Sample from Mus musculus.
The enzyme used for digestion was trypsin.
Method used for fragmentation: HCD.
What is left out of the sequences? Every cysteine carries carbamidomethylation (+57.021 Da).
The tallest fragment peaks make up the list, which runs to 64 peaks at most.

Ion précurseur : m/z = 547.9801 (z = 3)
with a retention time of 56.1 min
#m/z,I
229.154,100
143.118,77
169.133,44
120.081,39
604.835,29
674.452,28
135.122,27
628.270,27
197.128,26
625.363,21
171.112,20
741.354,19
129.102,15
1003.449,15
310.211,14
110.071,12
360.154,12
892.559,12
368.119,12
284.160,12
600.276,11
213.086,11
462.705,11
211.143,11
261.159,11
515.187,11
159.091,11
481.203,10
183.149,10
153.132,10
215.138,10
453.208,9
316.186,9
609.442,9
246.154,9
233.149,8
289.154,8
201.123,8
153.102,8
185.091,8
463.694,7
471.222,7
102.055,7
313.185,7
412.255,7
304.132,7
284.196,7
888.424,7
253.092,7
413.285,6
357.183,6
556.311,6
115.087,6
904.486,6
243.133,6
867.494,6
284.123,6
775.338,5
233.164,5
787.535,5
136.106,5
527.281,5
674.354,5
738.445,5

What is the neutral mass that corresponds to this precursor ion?
The expression (m/z − 1.00728) × 3 evaluates to 1640.918 Da.

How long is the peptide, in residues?
Its length is 14 residues.

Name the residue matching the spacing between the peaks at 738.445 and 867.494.
Here the gap is 129.049, a match for glutamate (E) with its residue mass of 129.043.

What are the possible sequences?
GIEK[Label:13C(6)]PPFELPDFIK[Label:13C(6)] 99%

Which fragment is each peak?
102.055 immonium E | 120.081 immonium F | 135.122 y1-H2O | 136.106 y1-NH3 | 143.118 a2 | 153.102 b2-H2O | 153.132 y1 | 171.112 b2 | 313.185 y5++ | 360.154 internal PDF | 413.285 y3 | 471.222 internal PPFE | 556.311 y9++ | 604.835 y10++ | 625.363 y5 | 738.445 y6 | 867.494 y7 | 904.486 b8

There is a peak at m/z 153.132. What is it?
The peak at m/z 153.132 is y1: the last residue (K), charge 1+.

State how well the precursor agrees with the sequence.
The calculated value is m/z 547.9812, and the resulting error is -1.9 ppm.

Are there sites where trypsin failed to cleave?
Missed sites: 0.